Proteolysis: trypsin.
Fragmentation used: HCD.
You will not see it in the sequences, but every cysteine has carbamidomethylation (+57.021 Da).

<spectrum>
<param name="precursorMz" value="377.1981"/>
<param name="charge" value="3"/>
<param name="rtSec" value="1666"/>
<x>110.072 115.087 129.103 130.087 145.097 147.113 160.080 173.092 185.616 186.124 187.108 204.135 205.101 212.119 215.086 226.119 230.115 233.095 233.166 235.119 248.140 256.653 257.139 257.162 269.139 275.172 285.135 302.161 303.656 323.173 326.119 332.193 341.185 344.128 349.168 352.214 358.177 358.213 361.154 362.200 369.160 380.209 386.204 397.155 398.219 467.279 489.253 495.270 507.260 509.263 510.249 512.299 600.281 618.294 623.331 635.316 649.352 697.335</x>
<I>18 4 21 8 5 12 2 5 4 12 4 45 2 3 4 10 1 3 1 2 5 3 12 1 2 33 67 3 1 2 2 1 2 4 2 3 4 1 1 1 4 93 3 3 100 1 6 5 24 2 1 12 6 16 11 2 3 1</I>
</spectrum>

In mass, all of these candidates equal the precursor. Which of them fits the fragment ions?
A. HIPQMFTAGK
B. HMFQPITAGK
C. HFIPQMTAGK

C, peptide HFIPQMTAGK. In terms of matched b and y ions, the counts are 3 for A, 3 for B and 10 for C.

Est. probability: 99%
Peak assignments: imm(H) = 110.072, y1-H2O = 129.103, y1-NH3 = 130.087, internal TA-CO = 145.097, y1 = 147.113, internal TA = 173.092, y2-H2O = 186.124, y2-NH3 = 187.108, y2 = 204.135, internal MT-CO = 205.101, internal MT-H2O = 215.086, internal PQ = 226.119, internal TAG = 230.115, internal MT = 233.095, b4(2+) = 248.140, a2 = 257.139, y3-H2O = 257.162, y3 = 275.172, b2 = 285.135, b5-NH3(2+) = 303.656, y7-NH3(2+) = 358.177, y4-H2O = 358.213, internal QMT = 361.154, b3-H2O = 380.209, b3 = 398.219, a4 = 467.279, y5-H2O = 489.253, b4 = 495.270, y5 = 507.260, y6-NH3 = 618.294, b5 = 623.331, y6 = 635.316